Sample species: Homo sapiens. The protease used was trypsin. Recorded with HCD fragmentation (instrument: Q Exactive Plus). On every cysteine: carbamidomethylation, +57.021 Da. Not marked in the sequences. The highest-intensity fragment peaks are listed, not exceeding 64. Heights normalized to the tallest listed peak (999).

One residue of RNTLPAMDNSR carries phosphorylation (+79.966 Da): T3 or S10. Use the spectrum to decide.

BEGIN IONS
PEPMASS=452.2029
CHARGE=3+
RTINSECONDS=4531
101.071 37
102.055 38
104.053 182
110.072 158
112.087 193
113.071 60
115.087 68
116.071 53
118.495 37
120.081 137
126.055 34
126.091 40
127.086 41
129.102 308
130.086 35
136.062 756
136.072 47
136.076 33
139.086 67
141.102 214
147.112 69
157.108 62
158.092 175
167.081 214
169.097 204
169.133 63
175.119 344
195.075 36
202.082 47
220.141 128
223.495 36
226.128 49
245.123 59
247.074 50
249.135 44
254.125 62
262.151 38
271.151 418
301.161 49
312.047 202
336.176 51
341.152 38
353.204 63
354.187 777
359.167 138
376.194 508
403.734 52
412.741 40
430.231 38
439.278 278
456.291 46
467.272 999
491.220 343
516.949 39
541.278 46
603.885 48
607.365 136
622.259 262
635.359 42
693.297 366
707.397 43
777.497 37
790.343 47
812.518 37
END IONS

What is seen for y3 at 376.194, y4 at 491.220 and y6 at 693.297 fits T3 and does not fit S10. The peptide is RNT[+79.9663]LPAMDNSR, with the modification on T3.

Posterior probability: 99%
Peaks accounted for:
- imm. M, 104.053
- imm. R-NH3, 112.087
- internal-PA-CO, 141.102
- y1-H2O, 157.108
- y1-NH3, 158.092
- internal-PA, 169.097
- y1, 175.119
- internal-NS, 202.082
- y2-NH3, 245.123
- internal-MD, 247.074
- b2-NH3, 254.125
- y2, 262.151
- b2, 271.151
- b3-H3PO4, 354.187
- y3-NH3, 359.167
- y3, 376.194
- b4-H3PO4, 467.272
- y4, 491.220
- y5, 622.259
- b6-H3PO4, 635.359
- y6, 693.297
- y7, 790.343